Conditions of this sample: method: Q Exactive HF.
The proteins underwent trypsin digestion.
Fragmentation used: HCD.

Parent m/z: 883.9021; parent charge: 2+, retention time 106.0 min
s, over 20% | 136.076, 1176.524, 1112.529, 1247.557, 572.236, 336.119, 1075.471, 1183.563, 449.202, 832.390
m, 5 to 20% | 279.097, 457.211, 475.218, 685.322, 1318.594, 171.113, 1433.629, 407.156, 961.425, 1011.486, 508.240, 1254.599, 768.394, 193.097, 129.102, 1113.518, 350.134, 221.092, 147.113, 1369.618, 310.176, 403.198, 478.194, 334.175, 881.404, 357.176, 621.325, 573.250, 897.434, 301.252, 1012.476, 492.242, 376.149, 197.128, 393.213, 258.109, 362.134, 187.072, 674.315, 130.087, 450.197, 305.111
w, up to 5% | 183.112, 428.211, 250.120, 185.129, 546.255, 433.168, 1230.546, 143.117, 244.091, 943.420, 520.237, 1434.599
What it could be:
1) LGYDAATNEFLDM(ox)YK	50%
2) IGYDAATNEFLDM(ox)YK	50%
The I/L forms fit the peaks equally well.
Neutral mass: 1765.790 Da
Peak identities, taking the likeliest candidate:
y1-H2O 129.102
y1-NH3 130.087
Imm-Y 136.076
a2 143.117
y1 147.113
b2 171.113
int(DA) 187.072
int(GY-CO) 193.097
int(GY) 221.092
int(NE) 244.091
int(DAA) 258.109
int(YD) 279.097
y2 310.176
b3 334.175
int(GYD) 336.119
int(YDA) 350.134
y3-CH4SO 393.213
int(GYDA) 407.156
b4 449.202
y3 457.211
a5 492.242
y4-CH4SO 508.240
b5 520.237
y4 572.236
y5-CH4SO 621.325
b7-H2O 674.315
y5 685.322
y6-CH4SO 768.394
y6 832.390
y7-CH4SO 897.434
y7-H2O 943.420
y7 961.425
y8 1075.471
y9-CH4SO 1112.529
y9 1176.524
y10-CH4SO 1183.563
y10-NH3 1230.546
y10 1247.557
y11-CH4SO 1254.599
y11 1318.594
y12-CH4SO 1369.618
y12 1433.629